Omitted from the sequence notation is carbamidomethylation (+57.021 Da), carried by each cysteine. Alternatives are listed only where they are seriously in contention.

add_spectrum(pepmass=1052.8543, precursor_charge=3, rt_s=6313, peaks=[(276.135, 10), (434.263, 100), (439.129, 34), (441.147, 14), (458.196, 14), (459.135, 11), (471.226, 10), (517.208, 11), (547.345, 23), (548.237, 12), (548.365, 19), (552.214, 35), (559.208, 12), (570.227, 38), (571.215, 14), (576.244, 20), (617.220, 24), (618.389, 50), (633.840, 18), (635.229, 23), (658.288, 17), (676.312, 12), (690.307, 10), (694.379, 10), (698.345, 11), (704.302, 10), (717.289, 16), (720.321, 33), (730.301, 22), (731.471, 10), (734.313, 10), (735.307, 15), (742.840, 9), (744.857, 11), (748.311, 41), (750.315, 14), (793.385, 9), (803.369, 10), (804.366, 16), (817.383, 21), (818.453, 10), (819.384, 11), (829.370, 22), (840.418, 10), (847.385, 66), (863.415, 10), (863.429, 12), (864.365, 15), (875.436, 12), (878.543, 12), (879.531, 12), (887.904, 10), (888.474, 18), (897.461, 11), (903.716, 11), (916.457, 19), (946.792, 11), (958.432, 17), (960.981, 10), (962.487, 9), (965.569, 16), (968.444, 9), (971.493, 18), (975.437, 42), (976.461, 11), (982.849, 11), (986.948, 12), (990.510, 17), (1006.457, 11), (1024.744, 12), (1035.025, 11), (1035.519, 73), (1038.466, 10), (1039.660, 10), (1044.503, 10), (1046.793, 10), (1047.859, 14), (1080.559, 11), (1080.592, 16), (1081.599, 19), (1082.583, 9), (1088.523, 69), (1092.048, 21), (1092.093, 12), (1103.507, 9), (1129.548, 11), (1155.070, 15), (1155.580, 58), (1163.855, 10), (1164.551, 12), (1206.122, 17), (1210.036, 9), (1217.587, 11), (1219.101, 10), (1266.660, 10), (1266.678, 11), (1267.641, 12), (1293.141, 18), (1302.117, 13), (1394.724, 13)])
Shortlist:
* EQFDDIVQIGAFNGEVQWDSFLAITVSK: very high, 99%
Molecular formula: C144H214N34O46
Calculated monoisotopic mass: 3155.5451 Da
Explained intensity: 42%
Precursor neutral mass: 3155.541 Da
Annotated peaks: 276.135 internal GAF | 434.263 y4 | 517.208 internal QWDS | 547.345 y5 | 617.220 b5-H2O | 618.389 y6 | 633.840 y11 2+ | 635.229 b5 | 720.321 a6 | 730.301 b6-H2O | 731.471 y7 | 748.311 b6 | 829.370 b7-H2O | 847.385 b7 | 878.543 y8 | 897.461 y16 2+ | 958.432 b8-NH3 | 962.487 y17-NH3 2+ | 965.569 y9 | 975.437 b8 | 1035.025 y19 2+ | 1080.592 y10 | 1081.599 y10 M+1 | 1088.523 b9 | 1155.580 y21 2+ | 1266.678 y11 | 1394.724 y12

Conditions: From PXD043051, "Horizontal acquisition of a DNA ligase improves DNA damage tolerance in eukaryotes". Taxon: Adineta vaga. Sample conditions: material: whole animal soluble protein extract. Peptides were generated by digestion with trypsin. Note that the instrument was timsTOF Pro.